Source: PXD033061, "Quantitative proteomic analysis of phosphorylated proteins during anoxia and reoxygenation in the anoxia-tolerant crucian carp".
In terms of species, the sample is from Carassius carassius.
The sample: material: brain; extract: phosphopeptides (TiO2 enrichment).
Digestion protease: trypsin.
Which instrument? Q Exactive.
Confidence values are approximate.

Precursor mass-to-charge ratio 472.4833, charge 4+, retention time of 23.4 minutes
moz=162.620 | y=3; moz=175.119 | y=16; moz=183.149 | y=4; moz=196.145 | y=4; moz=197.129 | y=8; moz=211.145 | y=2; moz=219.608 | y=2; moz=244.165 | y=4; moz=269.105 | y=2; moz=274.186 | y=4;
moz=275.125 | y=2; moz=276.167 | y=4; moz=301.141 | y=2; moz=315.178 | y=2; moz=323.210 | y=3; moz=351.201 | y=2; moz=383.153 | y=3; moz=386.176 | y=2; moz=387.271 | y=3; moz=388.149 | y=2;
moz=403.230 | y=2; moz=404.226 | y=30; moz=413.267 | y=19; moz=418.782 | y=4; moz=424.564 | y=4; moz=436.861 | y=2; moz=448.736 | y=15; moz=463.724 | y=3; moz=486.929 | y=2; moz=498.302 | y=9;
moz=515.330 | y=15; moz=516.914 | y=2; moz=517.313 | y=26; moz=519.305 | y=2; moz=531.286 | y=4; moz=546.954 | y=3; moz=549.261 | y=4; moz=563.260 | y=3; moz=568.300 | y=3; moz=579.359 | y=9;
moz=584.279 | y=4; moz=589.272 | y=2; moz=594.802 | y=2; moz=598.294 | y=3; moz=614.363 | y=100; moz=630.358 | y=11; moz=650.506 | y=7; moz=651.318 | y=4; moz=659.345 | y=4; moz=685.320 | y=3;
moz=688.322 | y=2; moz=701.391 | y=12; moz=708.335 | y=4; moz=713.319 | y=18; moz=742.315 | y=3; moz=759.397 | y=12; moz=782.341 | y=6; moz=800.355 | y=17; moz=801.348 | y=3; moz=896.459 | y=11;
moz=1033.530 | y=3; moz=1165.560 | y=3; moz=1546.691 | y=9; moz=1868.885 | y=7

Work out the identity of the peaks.
175.119 [y(1)] | 274.186 [y(2)] | 323.210 [b(3)-H2O] | 383.153 [internal MNH] | 387.271 [y(3)] | 448.736 [y(7)++] | 498.302 [y(4)-NH3] | 515.330 [y(4)] | 549.261 [y(13)+++] | 630.358 [y(5)] | 651.318 [y(10)++] | 708.335 [y(11)++] | 742.315 [b(12)-NH3++] | 759.397 [y(6)] | 896.459 [y(7)] | 1033.530 [y(8)] | 1546.691 [y(12)]

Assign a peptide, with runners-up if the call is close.
QLVMNHMHHEDQLVR
Probability: 99%

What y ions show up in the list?
y1, y2, y3, y4, y5, y6, y7, y8, y10, y11, y12 and y13.

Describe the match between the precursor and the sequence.
The error is +0.1 ppm, given a calculated m/z of 472.4833.

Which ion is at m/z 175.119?
Peak at m/z 175.119, assigned y(1): the last residue (R), charge 1+.

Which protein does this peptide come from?
V-type proton ATPase subunit H (LOC113045731, A0A6P6JQI7, Carassius auratus), residues 431 to 445 (not unique: other genes encoding it, 2).